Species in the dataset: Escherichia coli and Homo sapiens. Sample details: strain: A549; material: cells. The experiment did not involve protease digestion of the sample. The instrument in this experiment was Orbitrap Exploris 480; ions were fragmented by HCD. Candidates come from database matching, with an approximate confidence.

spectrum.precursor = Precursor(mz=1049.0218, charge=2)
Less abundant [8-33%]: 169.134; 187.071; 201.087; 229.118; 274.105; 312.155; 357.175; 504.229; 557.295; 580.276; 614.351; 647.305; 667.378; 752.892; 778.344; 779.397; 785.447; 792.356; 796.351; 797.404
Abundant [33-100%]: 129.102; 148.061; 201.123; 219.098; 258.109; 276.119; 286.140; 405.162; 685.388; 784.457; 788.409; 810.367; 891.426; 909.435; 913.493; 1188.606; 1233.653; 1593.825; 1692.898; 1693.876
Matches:
- LSEGPYYVKPVSTTAVEGAE, 99%
Modified residues: none; Protein match: 26S proteasome non-ATPase regulatory subunit 5 (PSMD5, Q16401); Protein's organism: Homo sapiens; Residues the ladder does not order: L1-S2, E3-Y6, K9-V11, S12-A15
Annotation: 148.061 is y1 +E | 219.098 is y2 +A | 276.119 is y3 +G | 405.162 is y4 +E | 504.229 is y5 +V | 1188.606 is y12 | 201.123 is b2 +LS | 647.305 is b6 | 810.367 is b7 +Y | 909.435 is b8 +V | 1233.653 is b11 +KPV | 1593.825 is b15 | 1692.898 is b16 +V | 201.087 is y2-H2O | 258.109 is y3-H2O | 312.155 is b3-H2O | 792.356 is b7-H2O | 891.426 is b8-H2O | 752.892 is b14-H2O^2 | 788.409 is b15-H2O^2 | 187.071 is internal EG | 229.118 is internal VE | 274.105 is internal SEG | 286.140 is internal VEG | 357.175 is internal AVEG | 557.295 is internal PVSTTA